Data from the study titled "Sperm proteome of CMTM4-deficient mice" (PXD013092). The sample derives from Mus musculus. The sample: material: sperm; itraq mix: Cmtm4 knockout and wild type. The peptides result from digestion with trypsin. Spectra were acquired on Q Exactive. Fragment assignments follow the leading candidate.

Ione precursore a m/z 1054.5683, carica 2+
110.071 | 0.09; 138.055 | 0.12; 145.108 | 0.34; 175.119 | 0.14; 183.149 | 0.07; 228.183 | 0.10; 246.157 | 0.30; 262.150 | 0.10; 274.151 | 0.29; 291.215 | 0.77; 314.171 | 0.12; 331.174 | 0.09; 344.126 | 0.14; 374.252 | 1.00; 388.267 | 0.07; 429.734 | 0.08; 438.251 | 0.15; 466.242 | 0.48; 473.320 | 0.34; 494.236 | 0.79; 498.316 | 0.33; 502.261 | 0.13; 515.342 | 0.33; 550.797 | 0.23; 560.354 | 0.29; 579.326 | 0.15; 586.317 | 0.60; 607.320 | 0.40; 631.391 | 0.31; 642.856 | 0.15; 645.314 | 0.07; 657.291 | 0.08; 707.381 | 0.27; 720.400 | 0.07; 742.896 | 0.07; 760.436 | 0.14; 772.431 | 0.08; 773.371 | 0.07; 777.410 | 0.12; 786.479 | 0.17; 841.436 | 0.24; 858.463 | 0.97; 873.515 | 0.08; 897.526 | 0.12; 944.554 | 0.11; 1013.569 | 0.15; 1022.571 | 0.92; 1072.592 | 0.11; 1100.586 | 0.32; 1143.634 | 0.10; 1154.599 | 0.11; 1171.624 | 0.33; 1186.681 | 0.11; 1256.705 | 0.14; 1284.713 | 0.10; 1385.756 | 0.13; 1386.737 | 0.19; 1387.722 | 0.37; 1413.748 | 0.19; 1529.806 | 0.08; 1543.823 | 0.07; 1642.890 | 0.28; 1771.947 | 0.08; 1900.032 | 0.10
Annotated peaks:
tag ion: 145.11
b1: 246.16
y1: 291.22
int IEA: 314.17
int PMD: 344.13
y2-CH4SO: 374.25
y2: 438.25
y3-CH4SO: 473.32
b3-NH3: 498.32
b3: 515.34
b8²⁺: 550.80
y4-CH4SO: 560.35
b9²⁺: 586.32
y4-NH3: 607.32
y5-CH4SO: 631.39
b10²⁺: 642.86
int PMDIEA: 657.29
b11²⁺: 707.38
b12²⁺: 742.90
y6-CH4SO: 760.44
b13-H2O²⁺: 777.41
b6-NH3: 841.44
b6: 858.46
y7-CH4SO: 873.52
y8-CH4SO: 944.55
precursor-CH4SO²⁺: 1022.57
a8: 1072.59
b8: 1100.59
a9: 1143.63
b9-NH3: 1154.60
b9: 1171.62
y10-CH4SO: 1186.68
b10: 1284.71
a11: 1385.76
b11: 1413.75
y13-CH4SO: 1529.81
Shortlist:
* [iTRAQ4plex]-TIRPMDIEAIEASVM[Oxidation]K[iTRAQ4plex] | 99%
Mods: an iTRAQ 4-plex tag on the N-terminus, oxidation on M15 and an iTRAQ 4-plex tag on K16
Precursor error: -1.9 ppm
Intensity explained: 69%
From protein: Pyruvate dehydrogenase E1 component subunit beta, mitochondrial (Pdhb, Q9D051)
Taxon: Mus musculus